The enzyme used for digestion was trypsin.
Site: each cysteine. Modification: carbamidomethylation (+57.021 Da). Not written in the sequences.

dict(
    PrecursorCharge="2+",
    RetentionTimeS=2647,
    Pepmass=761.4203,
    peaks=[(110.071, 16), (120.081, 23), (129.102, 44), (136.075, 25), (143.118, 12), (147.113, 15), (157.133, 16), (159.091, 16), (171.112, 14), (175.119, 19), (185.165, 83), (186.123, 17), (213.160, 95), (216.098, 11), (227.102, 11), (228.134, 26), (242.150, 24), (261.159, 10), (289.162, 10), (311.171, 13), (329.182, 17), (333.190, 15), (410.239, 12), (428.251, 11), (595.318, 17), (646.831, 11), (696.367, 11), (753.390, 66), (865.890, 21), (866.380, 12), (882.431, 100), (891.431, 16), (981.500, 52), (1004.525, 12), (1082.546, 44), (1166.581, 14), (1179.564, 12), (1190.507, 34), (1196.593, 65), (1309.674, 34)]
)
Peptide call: LVINTVEGTYVSRA 99%
Modifications: none
Precursor error: +4.1 ppm
Cleavages seen: 9 of 13
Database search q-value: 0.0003
Observed mass: 1520.826 Da
Order taken from the database: L1-V2, Y10-V11, S12-A14
Ion assignments:
333.190: y3
595.318: y5
696.367: y6
753.390: y7
882.431: y8
981.500: y9
1082.546: y10
1196.593: y11
1309.674: y12
213.160: b2
1179.564: y11-17
646.831: y12-17^2+
185.165: a2
216.098: NT internal
228.134: IN internal
311.171: INT-18 internal
329.182: INT internal
428.251: VINT internal
136.075: imm. Y